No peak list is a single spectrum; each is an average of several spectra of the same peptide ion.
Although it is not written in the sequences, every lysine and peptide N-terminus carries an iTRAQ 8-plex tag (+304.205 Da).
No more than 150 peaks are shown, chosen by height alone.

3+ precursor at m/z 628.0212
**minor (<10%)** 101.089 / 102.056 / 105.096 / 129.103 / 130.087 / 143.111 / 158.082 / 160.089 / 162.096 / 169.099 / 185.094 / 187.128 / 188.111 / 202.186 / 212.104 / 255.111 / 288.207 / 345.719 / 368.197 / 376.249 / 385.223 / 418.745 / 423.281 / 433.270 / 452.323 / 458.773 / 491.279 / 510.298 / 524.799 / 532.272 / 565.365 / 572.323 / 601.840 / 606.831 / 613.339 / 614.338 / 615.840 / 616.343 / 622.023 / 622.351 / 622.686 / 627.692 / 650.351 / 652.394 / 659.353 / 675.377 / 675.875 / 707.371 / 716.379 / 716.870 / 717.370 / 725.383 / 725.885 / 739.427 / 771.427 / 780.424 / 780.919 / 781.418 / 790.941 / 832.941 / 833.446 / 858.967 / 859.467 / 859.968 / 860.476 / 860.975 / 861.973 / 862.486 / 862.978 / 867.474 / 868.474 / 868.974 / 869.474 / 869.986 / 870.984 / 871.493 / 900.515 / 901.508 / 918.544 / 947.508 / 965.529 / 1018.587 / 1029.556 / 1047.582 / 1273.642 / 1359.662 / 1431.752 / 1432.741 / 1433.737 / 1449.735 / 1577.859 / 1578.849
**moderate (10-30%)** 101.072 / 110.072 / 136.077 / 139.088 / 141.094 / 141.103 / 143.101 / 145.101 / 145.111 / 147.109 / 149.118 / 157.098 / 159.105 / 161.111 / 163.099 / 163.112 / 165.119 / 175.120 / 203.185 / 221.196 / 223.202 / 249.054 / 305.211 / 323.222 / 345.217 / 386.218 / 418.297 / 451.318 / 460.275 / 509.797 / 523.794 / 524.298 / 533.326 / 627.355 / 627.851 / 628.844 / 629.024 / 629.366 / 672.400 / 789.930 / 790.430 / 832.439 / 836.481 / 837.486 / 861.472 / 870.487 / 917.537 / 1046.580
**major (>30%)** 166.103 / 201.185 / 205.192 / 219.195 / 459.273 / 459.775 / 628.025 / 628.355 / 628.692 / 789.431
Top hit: LDRLDEPSSNK - 0.99
Calculated mass: 1881.0417 Da | Taxon: Escherichia coli
Annotation:
102.056 immonium E
305.211 tag ion
345.217 b3^2+
345.719 b3^2+ M+1
385.223 internal-DRL
418.297 b1
418.745 y5^2+
451.318 y1
452.323 y1 M+1
459.273 b5^2+
459.775 b5^2+ M+1
460.275 b5^2+ M+2
523.794 b6^2+
524.298 b6^2+ M+1
524.799 b6^2+ M+2
532.272 y7-NH3^2+
533.326 b2
565.365 y2
572.323 b7^2+
606.831 b8-H2O^2+
615.840 b8^2+
616.343 b8^2+ M+1
622.023 parent-H2O^3+
622.351 parent-H2O^3+ M+1
622.686 parent-H2O^3+ M+2
628.025 parent^3+
628.355 parent^3+ M+1
628.692 parent^3+ M+2
629.024 parent^3+ M+3
650.351 b9-H2O^2+
652.394 y3
659.353 b9^2+
672.400 b3-NH3
675.377 y9^2+
675.875 y9^2+ M+1
707.371 b10-H2O^2+
716.379 b10^2+
716.870 b10^2+ M+1
717.370 b10^2+ M+2
739.427 y4
836.481 y5
837.486 y5 M+1
900.515 b5-NH3
901.508 b5-NH3 M+1
917.537 b5
918.544 b5 M+1
947.508 y6-H2O
965.529 y6
1018.587 a6
1029.556 b6-NH3
1046.580 b6
1047.582 b6 M+1
1431.752 b10
1432.741 b10 M+1
1433.737 b10 M+2

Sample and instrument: Derived from Escherichia coli. Fragmented using HCD.